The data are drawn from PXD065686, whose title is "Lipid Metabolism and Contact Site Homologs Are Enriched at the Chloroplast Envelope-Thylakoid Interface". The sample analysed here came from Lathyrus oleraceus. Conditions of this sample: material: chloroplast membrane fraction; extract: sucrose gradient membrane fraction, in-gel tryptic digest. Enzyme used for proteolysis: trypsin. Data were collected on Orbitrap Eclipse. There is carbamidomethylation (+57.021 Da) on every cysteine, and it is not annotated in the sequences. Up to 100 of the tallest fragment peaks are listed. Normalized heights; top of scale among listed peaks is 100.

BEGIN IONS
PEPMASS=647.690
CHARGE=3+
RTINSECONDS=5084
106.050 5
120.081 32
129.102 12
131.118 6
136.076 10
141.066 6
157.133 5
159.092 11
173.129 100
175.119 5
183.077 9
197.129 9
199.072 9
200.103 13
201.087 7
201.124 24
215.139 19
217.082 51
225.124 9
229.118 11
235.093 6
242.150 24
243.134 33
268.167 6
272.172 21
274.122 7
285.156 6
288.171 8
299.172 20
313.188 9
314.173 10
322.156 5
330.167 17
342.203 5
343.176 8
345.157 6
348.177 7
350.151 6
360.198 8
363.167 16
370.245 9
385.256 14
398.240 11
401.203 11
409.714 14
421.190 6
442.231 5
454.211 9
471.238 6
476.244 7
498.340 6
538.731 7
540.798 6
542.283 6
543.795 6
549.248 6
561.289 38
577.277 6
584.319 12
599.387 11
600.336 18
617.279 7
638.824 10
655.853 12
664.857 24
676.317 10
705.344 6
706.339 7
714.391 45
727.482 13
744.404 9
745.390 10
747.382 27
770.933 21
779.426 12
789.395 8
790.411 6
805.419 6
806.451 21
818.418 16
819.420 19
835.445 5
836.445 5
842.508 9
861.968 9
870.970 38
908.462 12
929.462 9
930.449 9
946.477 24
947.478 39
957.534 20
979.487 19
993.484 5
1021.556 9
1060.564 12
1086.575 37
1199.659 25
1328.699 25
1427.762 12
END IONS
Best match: SIEAIVEIEDDKTIIPR, high
PTMs: none; Molecular formula: C85H145N21O30; Theoretical neutral mass: 1940.0466 Da; Cleavages seen: 15 of 16; Source protein: Protein TRIGALACTOSYLDIACYLGLYCEROL 2 (KIW84_055277, A0A9D4WXR6); Observed mass: 1940.048 Da
Marked peaks: 175.119 (y1); 272.172 (y2); 385.256 (y3); 498.340 (y4); 599.387 (y5); 727.482 (y6); 842.508 (y7); 957.534 (y8); 1086.575 (y9); 543.795 (y9^2); 1199.659 (y10); 600.336 (y10^2); 1328.699 (y11); 664.857 (y11^2); 1427.762 (y12); 714.391 (y12^2); 770.933 (y13^2); 806.451 (y14^2); 870.970 (y15^2); 201.124 (b2); 330.167 (b3); 401.203 (b4); 835.445 (b15^2); 655.853 (y11-H2O^2); 861.968 (y15-H2O^2); 173.129 (a2); 314.173 (int(IEA)); 342.203 (int(IVE))
Likely co-fragmented peptide: IQGVWYAQLES, charge 2, m/z 647.33; its peaks: 106.050 (y1); 235.093 (y2); 242.150 (b2); 299.172 (b3); 348.177 (y3); 398.240 (b4); 584.319 (b5); 747.382 (b6); 818.418 (b7); 946.477 (b8)